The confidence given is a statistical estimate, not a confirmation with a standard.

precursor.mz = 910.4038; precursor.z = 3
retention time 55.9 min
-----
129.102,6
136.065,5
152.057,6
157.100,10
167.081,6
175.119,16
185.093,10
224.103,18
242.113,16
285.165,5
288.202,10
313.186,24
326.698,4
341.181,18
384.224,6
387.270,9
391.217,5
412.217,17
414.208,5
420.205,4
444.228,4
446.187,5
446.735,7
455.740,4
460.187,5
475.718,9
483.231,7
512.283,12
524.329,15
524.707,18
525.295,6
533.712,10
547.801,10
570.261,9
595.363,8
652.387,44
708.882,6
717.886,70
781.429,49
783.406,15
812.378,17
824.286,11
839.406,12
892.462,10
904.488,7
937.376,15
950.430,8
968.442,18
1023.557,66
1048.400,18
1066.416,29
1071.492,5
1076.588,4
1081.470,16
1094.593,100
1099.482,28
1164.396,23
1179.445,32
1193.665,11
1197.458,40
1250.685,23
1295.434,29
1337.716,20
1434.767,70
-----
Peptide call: RQES[+79.9663]SSS[+79.9663]LEMPSGVALEEGAHVLR
Conf.: 0.25
Other possibilities: RQES[+79.9663]SS[+79.9663]SLEMPSGVALEEGAHVLR, 0.25; RQESS[+79.9663]SS[+79.9663]LEMPSGVALEEGAHVLR, 0.15; RQESS[+79.9663]S[+79.9663]SLEMPSGVALEEGAHVLR, 0.15
The fragments leave the site open.
Species: Homo sapiens
Precursor neutral mass: 2728.190 Da
Explained peaks (first sequence):
-----
129.102,6 unassigned
136.065,5 unassigned
152.057,6 unassigned
157.100,10 unassigned
167.081,6 internal PS-H2O
175.119,16 y1
185.093,10 internal PS
224.103,18 internal PSG-H2O
242.113,16 internal PSG
285.165,5 b2
288.202,10 y2
313.186,24 unassigned
326.698,4 y6++
341.181,18 internal PSGV
384.224,6 unassigned
387.270,9 y3
391.217,5 y7++
412.217,17 internal PSGVA
414.208,5 b3
420.205,4 unassigned
444.228,4 unassigned
446.187,5 unassigned
446.735,7 y8-H2O++
455.740,4 y8++
460.187,5 unassigned
475.718,9 unassigned
483.231,7 b4-H3PO4
512.283,12 y9++
524.329,15 y4
524.707,18 unassigned
525.295,6 unassigned
533.712,10 b9-H3PO4++
547.801,10 y10++
570.261,9 b5-H3PO4
595.363,8 y5
652.387,44 y6
708.882,6 y14-H2O++
717.886,70 y14++
781.429,49 y7
783.406,15 y15++
812.378,17 unassigned
824.286,11 b7-H3PO4
839.406,12 unassigned
892.462,10 y8-H2O
904.488,7 unassigned
937.376,15 b8-H3PO4
950.430,8 unassigned
968.442,18 unassigned
1023.557,66 y9
1048.400,18 unassigned
1066.416,29 b9-H3PO4
1071.492,5 unassigned
1076.588,4 y10-H2O
1081.470,16 unassigned
1094.593,100 y10
1099.482,28 unassigned
1164.396,23 b9
1179.445,32 unassigned
1193.665,11 y11
1197.458,40 b10-H3PO4
1250.685,23 y12
1295.434,29 b10
1337.716,20 y13
1434.767,70 y14
-----

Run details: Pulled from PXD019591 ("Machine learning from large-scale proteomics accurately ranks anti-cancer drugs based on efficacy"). The sample derives from Homo sapiens. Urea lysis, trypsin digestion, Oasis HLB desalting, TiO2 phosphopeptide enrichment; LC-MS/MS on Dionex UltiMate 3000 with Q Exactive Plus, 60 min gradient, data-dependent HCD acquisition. For digestion, trypsin was used. These spectra were measured on Q Exactive Plus.